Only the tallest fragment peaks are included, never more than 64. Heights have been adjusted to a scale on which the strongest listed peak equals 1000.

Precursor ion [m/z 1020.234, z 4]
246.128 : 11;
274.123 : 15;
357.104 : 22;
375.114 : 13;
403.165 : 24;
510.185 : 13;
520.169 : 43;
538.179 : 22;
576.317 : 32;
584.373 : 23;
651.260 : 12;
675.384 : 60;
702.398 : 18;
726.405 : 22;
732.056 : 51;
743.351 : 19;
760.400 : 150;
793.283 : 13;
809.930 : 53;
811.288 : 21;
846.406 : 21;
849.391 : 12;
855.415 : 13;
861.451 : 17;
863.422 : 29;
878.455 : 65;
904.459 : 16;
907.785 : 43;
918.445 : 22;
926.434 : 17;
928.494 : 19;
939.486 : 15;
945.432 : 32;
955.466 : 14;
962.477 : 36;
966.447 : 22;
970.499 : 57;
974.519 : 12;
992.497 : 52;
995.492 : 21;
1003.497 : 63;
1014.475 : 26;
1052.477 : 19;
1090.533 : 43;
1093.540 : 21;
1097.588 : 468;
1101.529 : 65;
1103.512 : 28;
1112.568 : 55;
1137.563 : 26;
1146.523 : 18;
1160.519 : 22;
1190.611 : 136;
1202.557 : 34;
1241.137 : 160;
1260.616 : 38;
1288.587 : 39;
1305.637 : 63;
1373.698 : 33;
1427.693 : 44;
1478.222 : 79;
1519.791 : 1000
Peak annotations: [(246.128, "int(IC(+57.02)-CO)"), (274.123, "int(IC(+57.02))"), (357.104, "b4-H2O"), (375.114, "b4"), (403.165, "int(C(+57.02)LE)"), (510.185, "a5"), (520.169, "b5-H2O"), (538.179, "b5"), (651.260, "b6"), (675.384, "int(PLEVHV)"), (726.405, "y7"), (732.056, "y19^3+"), (760.400, "y13^2+"), (793.283, "b7-H2O"), (809.930, "y14^2+"), (811.288, "b7"), (878.455, "y15^2+"), (1097.588, "y19^2+"), (1190.611, "y21^2+"), (1241.137, "y22^2+"), (1519.791, "y13")]
Best match: DDGSYIC(+57.02)LEATDQETGEPLEVHVPYFTERPPSNAIK, high, 90%
Modified residues: carbamidomethylation on C7
Molecular formula: C178H269N45O63S
Explained intensity: 65%
Cleavages seen: 11 of 35
Measured neutral mass: 4076.907 Da

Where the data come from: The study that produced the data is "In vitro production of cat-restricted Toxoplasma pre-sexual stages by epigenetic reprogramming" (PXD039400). The study's record names Homo sapiens and Toxoplasma gondii RH. Enzyme used for proteolysis: trypsin. Spectra from Q Exactive HF.